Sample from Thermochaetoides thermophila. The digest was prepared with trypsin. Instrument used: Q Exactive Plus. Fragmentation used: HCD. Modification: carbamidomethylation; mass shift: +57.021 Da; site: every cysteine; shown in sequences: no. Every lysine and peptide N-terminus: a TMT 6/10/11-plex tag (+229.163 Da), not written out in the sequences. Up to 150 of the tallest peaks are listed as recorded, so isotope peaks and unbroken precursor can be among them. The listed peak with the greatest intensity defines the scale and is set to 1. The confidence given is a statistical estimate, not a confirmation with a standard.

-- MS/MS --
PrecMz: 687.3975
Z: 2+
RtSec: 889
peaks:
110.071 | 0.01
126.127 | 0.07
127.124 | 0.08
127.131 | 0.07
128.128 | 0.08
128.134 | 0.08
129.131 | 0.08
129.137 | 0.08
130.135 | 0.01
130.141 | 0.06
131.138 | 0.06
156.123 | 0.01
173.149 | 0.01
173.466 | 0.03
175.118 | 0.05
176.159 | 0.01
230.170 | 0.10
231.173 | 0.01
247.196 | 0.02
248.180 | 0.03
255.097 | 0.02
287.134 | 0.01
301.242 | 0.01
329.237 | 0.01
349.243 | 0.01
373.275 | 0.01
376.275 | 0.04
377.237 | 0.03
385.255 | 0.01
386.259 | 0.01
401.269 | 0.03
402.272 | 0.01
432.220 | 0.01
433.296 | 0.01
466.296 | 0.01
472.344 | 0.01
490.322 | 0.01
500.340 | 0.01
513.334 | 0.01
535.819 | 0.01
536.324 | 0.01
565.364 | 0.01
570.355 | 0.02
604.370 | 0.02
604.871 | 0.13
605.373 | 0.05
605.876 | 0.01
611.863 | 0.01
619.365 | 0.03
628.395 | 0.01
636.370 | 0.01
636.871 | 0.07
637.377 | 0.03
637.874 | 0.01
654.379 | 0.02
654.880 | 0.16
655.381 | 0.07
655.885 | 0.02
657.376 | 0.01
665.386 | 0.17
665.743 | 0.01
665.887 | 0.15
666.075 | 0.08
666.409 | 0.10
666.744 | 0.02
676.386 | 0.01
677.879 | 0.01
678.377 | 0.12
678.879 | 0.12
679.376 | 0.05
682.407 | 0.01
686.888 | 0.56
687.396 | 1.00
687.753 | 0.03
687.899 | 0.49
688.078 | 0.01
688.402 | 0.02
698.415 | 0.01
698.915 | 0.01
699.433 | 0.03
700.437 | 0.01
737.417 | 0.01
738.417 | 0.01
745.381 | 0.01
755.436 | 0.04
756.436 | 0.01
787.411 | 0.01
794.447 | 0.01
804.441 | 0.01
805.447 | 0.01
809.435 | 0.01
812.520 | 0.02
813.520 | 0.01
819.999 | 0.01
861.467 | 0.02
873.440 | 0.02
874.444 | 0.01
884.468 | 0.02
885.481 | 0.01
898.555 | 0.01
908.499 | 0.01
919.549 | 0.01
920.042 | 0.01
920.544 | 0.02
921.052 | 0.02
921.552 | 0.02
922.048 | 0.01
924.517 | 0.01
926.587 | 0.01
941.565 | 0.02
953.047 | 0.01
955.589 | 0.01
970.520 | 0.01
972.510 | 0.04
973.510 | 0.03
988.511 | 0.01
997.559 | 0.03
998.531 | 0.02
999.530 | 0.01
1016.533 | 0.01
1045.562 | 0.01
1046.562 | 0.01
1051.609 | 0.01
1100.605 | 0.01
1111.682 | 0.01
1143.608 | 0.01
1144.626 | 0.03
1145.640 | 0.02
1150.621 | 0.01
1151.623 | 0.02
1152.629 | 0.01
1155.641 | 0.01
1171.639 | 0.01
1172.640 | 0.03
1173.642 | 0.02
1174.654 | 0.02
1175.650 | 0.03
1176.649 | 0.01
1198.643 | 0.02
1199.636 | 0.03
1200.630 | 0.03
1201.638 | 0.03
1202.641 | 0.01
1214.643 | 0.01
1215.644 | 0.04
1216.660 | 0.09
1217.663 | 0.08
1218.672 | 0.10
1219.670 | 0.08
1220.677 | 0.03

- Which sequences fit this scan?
  FLEGQGHK
Posterior probability: 0.99

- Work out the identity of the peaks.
  - y1 +K, 376.275
- y2 +H, 513.334
- y3 +G, 570.355
- y4 +Q, 698.415
- y5 +G, 755.436
- y6 +E, 884.468
- y7 +L, 997.559
- b1 +F, 377.237
- b2 +L, 490.322
- b3 +E, 619.365
- b4 +G, 676.386
- b5 +Q, 804.441
- b6 +G, 861.467
- b7 +H, 998.531
- b5-17, 787.411
- a1, 349.243
- parent^2, 687.396
- immonium H, 110.071
- tag ion, 230.170
- tag reporter, 126.127
- tag reporter, 127.124
- tag reporter, 127.131
- tag reporter, 128.128
- tag reporter, 128.134
- tag reporter, 129.131
- tag reporter, 129.137
- tag reporter, 130.135
- tag reporter, 130.141
- tag reporter, 131.138
- tag ion+i, 231.173
- parent^2+i, 687.899
- parent^2+2i, 688.402
- y5+i, 756.436
- b5+i, 805.447
- b7+i, 999.530